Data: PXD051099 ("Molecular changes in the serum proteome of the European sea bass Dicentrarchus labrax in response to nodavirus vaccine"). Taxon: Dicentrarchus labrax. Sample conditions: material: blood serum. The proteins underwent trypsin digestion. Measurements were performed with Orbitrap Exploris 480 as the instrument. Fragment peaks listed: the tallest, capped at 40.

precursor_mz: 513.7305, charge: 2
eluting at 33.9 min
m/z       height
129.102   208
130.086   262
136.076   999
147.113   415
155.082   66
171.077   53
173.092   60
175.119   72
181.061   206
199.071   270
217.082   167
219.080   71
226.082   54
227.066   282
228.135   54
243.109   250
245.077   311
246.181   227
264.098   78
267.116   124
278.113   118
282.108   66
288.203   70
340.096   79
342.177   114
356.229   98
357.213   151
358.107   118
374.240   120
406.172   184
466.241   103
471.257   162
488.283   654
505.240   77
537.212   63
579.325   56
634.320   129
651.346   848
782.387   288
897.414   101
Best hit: EDMYNQVK
Confidence in the match: 99%
Elemental formula: C43H67N11O16S
Precursor mass error: -2.3 ppm
Explained intensity: 82%
Bonds covered: 7 of 7
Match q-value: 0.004
Source protein: Apolipoprotein A-I (LOC127362115, A0A8P4GDQ8)
Position in protein: 71-78
Taxon: Dicentrarchus labrax
Peptide ends: one end was not made by the enzyme
Order not shown by the fragments: none
Fragment ions: 129.102 is y1-H2O, 130.086 is y1-NH3, 136.076 is Y immonium, 147.113 is y1, 217.082 is a2, 227.066 is b2-H2O, 228.135 is internal QV, 243.109 is internal NQ, 245.077 is b2, 246.181 is y2, 278.113 is internal YN, 342.177 is internal NQV, 356.229 is y3-H2O, 357.213 is y3-NH3, 358.107 is b3-H2O, 374.240 is y3, 406.172 is internal YNQ, 471.257 is y4-NH3, 488.283 is y4, 505.240 is internal YNQV, 537.212 is internal MYNQ, 634.320 is y5-NH3, 651.346 is y5, 782.387 is y6, 897.414 is y7